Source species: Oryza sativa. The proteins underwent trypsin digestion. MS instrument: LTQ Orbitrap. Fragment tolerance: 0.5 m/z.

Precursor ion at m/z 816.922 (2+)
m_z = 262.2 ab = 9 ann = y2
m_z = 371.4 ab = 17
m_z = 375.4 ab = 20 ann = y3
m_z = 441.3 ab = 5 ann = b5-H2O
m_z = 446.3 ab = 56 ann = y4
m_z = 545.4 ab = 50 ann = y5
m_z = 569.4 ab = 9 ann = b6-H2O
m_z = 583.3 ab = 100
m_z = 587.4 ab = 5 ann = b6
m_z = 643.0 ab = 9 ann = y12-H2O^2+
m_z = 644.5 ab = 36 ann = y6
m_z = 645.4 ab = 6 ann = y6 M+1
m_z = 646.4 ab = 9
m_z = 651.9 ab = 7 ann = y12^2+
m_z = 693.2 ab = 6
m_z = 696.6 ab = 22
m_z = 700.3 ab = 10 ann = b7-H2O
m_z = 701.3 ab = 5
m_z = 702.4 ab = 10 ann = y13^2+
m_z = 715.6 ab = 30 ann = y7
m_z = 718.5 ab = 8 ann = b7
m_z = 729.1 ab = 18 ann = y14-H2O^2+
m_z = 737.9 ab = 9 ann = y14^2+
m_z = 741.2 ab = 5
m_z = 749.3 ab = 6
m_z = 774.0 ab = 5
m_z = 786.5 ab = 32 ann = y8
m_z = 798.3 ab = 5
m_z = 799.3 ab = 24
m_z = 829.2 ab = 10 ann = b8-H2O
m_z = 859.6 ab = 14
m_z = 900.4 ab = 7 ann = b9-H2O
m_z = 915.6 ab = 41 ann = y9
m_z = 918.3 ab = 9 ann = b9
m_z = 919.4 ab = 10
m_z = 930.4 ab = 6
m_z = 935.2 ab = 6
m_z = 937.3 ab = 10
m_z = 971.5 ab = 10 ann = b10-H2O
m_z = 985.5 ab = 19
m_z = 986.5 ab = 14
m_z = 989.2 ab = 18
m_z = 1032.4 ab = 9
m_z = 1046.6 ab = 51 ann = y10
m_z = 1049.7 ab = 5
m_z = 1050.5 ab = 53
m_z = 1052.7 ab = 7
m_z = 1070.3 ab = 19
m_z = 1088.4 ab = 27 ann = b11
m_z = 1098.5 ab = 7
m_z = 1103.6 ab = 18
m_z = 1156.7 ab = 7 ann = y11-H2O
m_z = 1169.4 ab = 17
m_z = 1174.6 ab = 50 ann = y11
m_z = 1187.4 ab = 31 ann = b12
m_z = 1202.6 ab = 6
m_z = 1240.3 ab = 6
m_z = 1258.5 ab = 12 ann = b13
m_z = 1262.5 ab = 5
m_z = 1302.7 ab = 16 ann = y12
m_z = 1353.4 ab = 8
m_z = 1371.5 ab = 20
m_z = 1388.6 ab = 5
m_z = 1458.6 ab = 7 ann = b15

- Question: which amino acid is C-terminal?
  Arginine (R).

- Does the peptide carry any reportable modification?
  No, nothing to report.

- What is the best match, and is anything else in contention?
  SAATQQMEAAVVALSR, almost certain

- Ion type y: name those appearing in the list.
  y2, y3, y4, y5, y6, y7, y8, y9, y10, y11, y12, y13 and y14.

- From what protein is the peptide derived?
  Ribosome-recycling factor, chloroplastic (Os04g0490400, Q7X8U6), residues 84 to 99 (shared; other genes: 1).

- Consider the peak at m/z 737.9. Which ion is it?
  m/z 737.9, ion y14^2+, the last 14 residues (ATQQMEAAVVALSR), charge 2+.